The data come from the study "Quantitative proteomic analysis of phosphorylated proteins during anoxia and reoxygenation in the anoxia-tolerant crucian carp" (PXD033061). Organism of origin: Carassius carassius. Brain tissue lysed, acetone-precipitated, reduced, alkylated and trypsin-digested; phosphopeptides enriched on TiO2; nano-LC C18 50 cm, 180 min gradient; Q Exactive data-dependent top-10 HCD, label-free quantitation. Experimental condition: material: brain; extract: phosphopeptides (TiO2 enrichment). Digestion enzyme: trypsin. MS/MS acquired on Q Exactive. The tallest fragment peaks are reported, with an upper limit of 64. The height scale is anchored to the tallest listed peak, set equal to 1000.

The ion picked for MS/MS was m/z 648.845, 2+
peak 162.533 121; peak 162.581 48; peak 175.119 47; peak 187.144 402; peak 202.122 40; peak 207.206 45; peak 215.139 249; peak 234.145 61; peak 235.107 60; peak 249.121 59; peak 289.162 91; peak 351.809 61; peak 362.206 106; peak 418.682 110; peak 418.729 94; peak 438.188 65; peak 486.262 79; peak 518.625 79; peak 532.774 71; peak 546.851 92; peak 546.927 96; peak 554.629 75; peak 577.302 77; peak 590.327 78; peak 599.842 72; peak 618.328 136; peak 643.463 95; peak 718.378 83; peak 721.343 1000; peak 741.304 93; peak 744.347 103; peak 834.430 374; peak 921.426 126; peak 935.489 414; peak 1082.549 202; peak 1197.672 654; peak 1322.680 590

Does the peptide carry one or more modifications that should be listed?
The answer is no.

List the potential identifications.
#1 TLFTLGSGSQASK (99%)

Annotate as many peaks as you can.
[(187.144, "a2"), (215.139, "b2"), (234.145, "y2"), (249.121, "int FT"), (362.206, "b3"), (532.774, "y11-H2O++"), (577.302, "y6"), (721.343, "y8"), (834.430, "y9"), (935.489, "y10"), (1082.549, "y11")]

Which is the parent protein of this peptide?
Ubiquitin carboxyl-terminal hydrolase 24 (LOC113121081, A0A6P6RQ00, Carassius auratus), residues 1137 to 1149; it is shared, with other genes numbering 2.

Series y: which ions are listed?
y2, y6, y8, y9, y10 and y11.